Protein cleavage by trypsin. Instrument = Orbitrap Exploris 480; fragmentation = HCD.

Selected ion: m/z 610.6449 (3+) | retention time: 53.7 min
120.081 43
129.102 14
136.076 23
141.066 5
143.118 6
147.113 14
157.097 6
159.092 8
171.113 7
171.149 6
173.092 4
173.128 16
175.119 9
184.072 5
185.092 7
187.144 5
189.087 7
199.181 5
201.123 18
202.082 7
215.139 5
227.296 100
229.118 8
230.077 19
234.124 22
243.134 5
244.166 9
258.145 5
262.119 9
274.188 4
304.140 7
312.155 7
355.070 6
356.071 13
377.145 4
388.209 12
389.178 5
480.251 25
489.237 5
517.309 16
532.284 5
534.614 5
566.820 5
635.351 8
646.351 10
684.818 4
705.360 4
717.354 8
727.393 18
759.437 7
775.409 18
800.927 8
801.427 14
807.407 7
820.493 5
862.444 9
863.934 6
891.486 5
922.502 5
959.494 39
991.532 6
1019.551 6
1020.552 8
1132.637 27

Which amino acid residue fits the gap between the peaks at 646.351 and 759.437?
For a gap of 113.086, the match is leucine or isoleucine (L/I), with residue mass 113.084.

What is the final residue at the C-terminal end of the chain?
Arginine [R].

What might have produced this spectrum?
NDFPSHPLYLEGALTR
P(correct): 0.99

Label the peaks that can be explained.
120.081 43 immonium F
129.102 14 unassigned
136.076 23 immonium Y
141.066 5 unassigned
143.118 6 unassigned
147.113 14 unassigned
157.097 6 unassigned
159.092 8 unassigned
171.113 7 unassigned
171.149 6 unassigned
173.092 4 unassigned
173.128 16 unassigned
175.119 9 y(1)
184.072 5 unassigned
185.092 7 unassigned
187.144 5 unassigned
189.087 7 unassigned
199.181 5 unassigned
201.123 18 unassigned
202.082 7 a(2)
215.139 5 unassigned
227.296 100 unassigned
229.118 8 unassigned
230.077 19 b(2)
234.124 22 unassigned
243.134 5 unassigned
244.166 9 unassigned
258.145 5 unassigned
262.119 9 unassigned
274.188 4 unassigned
304.140 7 unassigned
312.155 7 unassigned
355.070 6 unassigned
356.071 13 unassigned
377.145 4 b(3)
388.209 12 unassigned
389.178 5 unassigned
480.251 25 unassigned
489.237 5 unassigned
517.309 16 y(5)
532.284 5 internal-PSHPL
534.614 5 unassigned
566.820 5 y(10)^2
635.351 8 y(11)^2
646.351 10 y(6)
684.818 4 unassigned
705.360 4 unassigned
717.354 8 unassigned
727.393 18 y(13)^2
759.437 7 y(7)
775.409 18 unassigned
800.927 8 y(14)^2
801.427 14 y(14)^2+i
807.407 7 unassigned
820.493 5 unassigned
862.444 9 unassigned
863.934 6 unassigned
891.486 5 unassigned
922.502 5 y(8)
959.494 39 unassigned
991.532 6 unassigned
1019.551 6 unassigned
1020.552 8 unassigned
1132.637 27 y(10)

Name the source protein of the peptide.
Cell migration-inducing and hyaluronan-binding protein (CEMIP, Q8WUJ3), residues 1021 to 1036.